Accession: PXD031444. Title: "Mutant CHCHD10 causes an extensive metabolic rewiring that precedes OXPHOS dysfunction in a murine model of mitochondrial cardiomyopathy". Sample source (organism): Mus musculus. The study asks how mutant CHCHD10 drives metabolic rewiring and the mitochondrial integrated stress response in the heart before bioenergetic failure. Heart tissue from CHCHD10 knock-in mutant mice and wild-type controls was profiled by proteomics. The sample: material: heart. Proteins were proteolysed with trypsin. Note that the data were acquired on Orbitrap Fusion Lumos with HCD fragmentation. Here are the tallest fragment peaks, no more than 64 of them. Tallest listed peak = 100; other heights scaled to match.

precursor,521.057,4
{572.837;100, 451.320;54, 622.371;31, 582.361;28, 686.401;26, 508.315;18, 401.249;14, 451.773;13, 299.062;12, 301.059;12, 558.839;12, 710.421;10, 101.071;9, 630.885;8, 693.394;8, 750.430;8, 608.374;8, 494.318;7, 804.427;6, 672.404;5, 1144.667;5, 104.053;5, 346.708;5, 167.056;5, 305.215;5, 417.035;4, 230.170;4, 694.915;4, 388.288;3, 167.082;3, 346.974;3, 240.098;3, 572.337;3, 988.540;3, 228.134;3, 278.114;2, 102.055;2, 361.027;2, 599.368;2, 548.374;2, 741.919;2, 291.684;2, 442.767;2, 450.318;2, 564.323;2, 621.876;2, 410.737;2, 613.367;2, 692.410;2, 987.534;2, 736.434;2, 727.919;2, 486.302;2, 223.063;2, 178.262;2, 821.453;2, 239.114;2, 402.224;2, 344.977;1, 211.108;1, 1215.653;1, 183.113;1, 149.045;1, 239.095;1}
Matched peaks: y_1 +K[TMTpro] (451.320) | y_2 +M (582.361) | y_2^2+ (291.684) | y_3 +Q (710.421) | b_4^2+ (401.249) | b_5^2+ +T (451.773) | b_6^2+ +I (508.315) | b_7 +E (1144.667) | b_7^2+ (572.837) | b_8^2+ +V (622.371) | b_9^2+ +Q (686.401) | b_10^2+ +Q (750.430) | y_3-H2O (692.410) | y_3-NH3 (693.394) | y_4-NH3 (821.453) | b_5-H2O^2+ (442.767) | b_7-NH3^2+ (564.323) | b_8-H2O^2+ (613.367) | b_10-NH3^2+ (741.919) | VQ internal (228.134) | Imm-Q (101.071) | Imm-E (102.055) | Imm-M (104.053) | whole tag (305.215)
Best hit: RK[TMTpro]PDTIEVQQMK[TMTpro], probability 99%
Elemental formula: C78[13C]14H159N21[15N]4O26S; Share of listed intensity explained: 70%; Cleavages seen: 8 of 11; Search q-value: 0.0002; Neutral mass: 2080.199 Da